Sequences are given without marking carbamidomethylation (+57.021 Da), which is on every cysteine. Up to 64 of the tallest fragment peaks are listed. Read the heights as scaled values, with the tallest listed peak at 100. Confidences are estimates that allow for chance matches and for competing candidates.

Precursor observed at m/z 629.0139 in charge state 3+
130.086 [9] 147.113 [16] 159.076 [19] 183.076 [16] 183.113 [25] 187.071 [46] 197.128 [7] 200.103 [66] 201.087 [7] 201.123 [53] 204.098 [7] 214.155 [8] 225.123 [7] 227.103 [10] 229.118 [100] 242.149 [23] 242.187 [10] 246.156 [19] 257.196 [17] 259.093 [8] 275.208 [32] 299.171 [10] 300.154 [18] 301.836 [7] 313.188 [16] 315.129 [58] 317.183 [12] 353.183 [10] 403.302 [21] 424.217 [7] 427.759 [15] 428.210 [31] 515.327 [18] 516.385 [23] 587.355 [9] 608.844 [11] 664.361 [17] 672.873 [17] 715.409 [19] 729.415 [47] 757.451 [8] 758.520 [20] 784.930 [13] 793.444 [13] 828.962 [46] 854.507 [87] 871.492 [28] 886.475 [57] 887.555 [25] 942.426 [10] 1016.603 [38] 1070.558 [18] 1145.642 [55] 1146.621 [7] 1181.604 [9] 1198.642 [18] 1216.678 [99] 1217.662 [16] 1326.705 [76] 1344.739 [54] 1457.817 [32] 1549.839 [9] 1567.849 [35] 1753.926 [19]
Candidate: IDAQIQAEEEEILKKK - 99%
PTMs: none | Elemental formula: C82H141N21O29 | Calculated mass: 1884.0204 Da | Bond coverage: 14 of 15 | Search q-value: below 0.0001 | Source protein: Uncharacterized protein (SMACR_05766, A0A8S8ZQQ4) | Position in protein: 122-137 | Neutral mass: 1884.020 Da
Fragment annotation:
130.086 [9] [y1-NH3] 147.113 [16] [y1] 159.076 [19] [internal DA-CO] 183.076 [16] [internal AE-H2O] 183.113 [25] [?] 187.071 [46] [internal DA] 197.128 [7] [?] 200.103 [66] [internal AQ] 201.087 [7] [internal AE] 201.123 [53] [a2] 204.098 [7] [?] 214.155 [8] [internal QI-CO] 225.123 [7] [?] 227.103 [10] [?] 229.118 [100] [b2] 242.149 [23] [internal QI] 242.187 [10] [internal LK] 246.156 [19] [?] 257.196 [17] [y2-H2O] 259.093 [8] [internal EE] 275.208 [32] [y2] 299.171 [10] [?] 300.154 [18] [b3] 301.836 [7] [?] 313.188 [16] [internal AQI] 315.129 [58] [internal DAQ] 317.183 [12] [?] 353.183 [10] [?] 403.302 [21] [y3] 424.217 [7] [?] 427.759 [15] [?] 428.210 [31] [b4] 515.327 [18] [?] 516.385 [23] [y4] 587.355 [9] [?] 608.844 [11] [y10++] 664.361 [17] [y11-NH3++] 672.873 [17] [y11++] 715.409 [19] [?] 729.415 [47] [y12++] 757.451 [8] [?] 758.520 [20] [y6] 784.930 [13] [y13-NH3++] 793.444 [13] [y13++] 828.962 [46] [y14++] 854.507 [87] [?] 871.492 [28] [?] 886.475 [57] [y15++] 887.555 [25] [y7] 942.426 [10] [?] 1016.603 [38] [y8] 1070.558 [18] [?] 1145.642 [55] [y9] 1146.621 [7] [?] 1181.604 [9] [?] 1198.642 [18] [?] 1216.678 [99] [y10] 1217.662 [16] [?] 1326.705 [76] [?] 1344.739 [54] [y11] 1457.817 [32] [y12] 1549.839 [9] [?] 1567.849 [35] [?] 1753.926 [19] [y15-H2O]

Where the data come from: In terms of species, the sample is from Sordaria macrospora. Conditions of this sample: strain: R19027 (wild type); genotype: wild type; genome: PRJNA391581; material: mycelium; time: 7 days; medium: BMM liquid medium; method: trypsin digestion, pH 8. Proteolysis was carried out with trypsin.